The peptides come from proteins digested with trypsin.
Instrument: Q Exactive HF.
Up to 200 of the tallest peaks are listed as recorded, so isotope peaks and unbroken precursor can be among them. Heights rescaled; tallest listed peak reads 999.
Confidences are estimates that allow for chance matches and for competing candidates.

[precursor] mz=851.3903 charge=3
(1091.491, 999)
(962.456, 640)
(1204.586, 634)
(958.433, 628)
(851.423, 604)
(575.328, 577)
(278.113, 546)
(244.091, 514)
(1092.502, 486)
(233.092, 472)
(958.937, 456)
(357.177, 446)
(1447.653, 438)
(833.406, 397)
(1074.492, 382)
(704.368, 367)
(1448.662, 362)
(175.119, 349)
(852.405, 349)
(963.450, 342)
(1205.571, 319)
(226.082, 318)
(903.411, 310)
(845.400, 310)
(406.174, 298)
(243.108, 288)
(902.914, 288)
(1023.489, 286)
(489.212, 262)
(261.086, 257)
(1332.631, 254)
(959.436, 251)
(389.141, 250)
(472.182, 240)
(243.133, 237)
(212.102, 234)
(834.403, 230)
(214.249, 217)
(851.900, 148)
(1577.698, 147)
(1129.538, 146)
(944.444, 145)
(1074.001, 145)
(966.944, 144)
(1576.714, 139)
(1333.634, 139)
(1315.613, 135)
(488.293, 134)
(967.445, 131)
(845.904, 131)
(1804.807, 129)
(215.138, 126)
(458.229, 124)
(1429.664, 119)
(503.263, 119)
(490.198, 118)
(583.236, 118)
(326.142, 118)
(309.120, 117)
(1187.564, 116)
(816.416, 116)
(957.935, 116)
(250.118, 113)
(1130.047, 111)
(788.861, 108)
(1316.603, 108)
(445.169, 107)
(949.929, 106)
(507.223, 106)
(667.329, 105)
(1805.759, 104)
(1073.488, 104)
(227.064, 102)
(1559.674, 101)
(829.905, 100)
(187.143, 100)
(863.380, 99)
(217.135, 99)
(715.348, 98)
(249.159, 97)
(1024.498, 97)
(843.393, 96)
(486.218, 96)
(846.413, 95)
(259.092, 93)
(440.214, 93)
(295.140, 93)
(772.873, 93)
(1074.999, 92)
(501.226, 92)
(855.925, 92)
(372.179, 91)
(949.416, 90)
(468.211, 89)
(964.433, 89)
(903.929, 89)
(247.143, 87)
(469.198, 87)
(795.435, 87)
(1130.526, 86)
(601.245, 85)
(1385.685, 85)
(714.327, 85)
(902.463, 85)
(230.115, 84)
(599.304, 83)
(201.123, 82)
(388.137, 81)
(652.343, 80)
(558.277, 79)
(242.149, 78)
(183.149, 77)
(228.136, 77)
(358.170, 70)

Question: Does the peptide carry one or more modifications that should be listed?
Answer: No, none.

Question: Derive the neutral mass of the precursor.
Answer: From (m/z − 1.00728) × 3 we get 2551.149 Da.

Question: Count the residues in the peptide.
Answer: It contains 21 residues.

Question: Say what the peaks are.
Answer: 488.29 [y4], 575.33 [y5 +S], 704.37 [y6 +E], 833.41 [y7 +E], 962.46 [y8 +E], 1091.49 [y9 +E], 1204.59 [y10 +L], 1332.63 [y11 +Q], 1447.65 [y12 +D], 1576.71 [y13 +E], 788.86 [y13^2+], 845.40 [y14^2+ +L], 1804.81 [y15 +D], 902.91 [y15^2+], 966.94 [y16^2+ +Q], 1023.49 [y17^2+ +I], 278.11 [b2 +YN], 406.17 [b3 +Q], 507.22 [b4 +T], 863.38 [b7 +IQD], 944.44 [y8-H2O], 1073.49 [y9-H2O], 1187.56 [y10-NH3], 1315.61 [y11-NH3], 1429.66 [y12-H2O], 1559.67 [y13-NH3], 957.94 [y16-H2O^2+], 958.43 [y16-NH3^2+], 1129.54 [y19-NH3^2+], 261.09 [b2-NH3], 389.14 [b3-NH3], 489.21 [b4-H2O], 490.20 [b4-NH3], 1130.53 [b19-H2O^2+], 250.12 [a2], 187.14 [int(TI-CO)], 212.10 [int(QT-H2O)], 215.14 [int(TI)], 230.12 [int(QT)], 242.15 [int(IQ)], 243.11 [int(NQ)], 243.13 [int(LE)], 244.09 [int(QD)], 259.09 [int(EE)], 357.18 [int(IQD)], 372.18 [int(LEE)], 388.14 [int(EEE)], 486.22 [int(QDLE)], 834.40 [y7 iso1], 845.90 [y14^2+ iso1], 846.41 [y14^2+ iso2], 903.41 [y15^2+ iso1], 958.94 [y16-NH3^2+ iso1], 959.44 [y16-NH3^2+ iso2], 967.45 [y16^2+ iso1], 1092.50 [y9 iso1], 1130.05 [y19-NH3^2+ iso1], 1333.63 [y11 iso1], 1448.66 [y12 iso1]

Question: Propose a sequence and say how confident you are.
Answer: YNQTIQDLEDQLEEEESGRQK
Confidence: 90%

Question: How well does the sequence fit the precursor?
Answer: The deviation from the calculated m/z of 851.3964 is -7.2 ppm.

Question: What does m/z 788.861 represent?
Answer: At m/z 788.861 the ion is y13^2+, which denotes the last 13 residues (EDQLEEEESGRQK), charge 2+.

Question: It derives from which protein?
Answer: Myosin motor domain-containing protein (DPMN_026642, A0A9D4RDQ0), residues 841 to 861.